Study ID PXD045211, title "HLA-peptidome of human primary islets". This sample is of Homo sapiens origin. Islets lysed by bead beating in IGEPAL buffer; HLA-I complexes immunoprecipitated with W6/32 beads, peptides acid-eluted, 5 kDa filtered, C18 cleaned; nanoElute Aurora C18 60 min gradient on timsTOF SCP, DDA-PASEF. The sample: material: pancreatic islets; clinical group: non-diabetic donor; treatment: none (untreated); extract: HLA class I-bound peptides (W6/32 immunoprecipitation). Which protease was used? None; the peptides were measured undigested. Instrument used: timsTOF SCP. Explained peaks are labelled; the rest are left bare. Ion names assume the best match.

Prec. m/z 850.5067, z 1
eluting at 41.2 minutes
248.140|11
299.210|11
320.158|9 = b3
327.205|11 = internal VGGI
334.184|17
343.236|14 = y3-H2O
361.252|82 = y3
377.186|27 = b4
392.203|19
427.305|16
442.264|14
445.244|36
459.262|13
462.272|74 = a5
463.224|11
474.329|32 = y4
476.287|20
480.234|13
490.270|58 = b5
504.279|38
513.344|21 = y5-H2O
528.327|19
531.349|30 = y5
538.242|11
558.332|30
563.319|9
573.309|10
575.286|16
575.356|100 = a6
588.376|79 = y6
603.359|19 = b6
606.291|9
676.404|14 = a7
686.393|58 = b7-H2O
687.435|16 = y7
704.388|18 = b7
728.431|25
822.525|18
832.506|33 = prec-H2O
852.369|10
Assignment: YVGGILTK - 0.99
Elemental formula: C40H67N9O11 | Share of listed intensity explained: 65% | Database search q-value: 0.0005 | Source protein: 2-hydroxyacylsphingosine 1-beta-galactosyltransferase (UGT8, Q16880) | Location: 260-267 | Taxon: Homo sapiens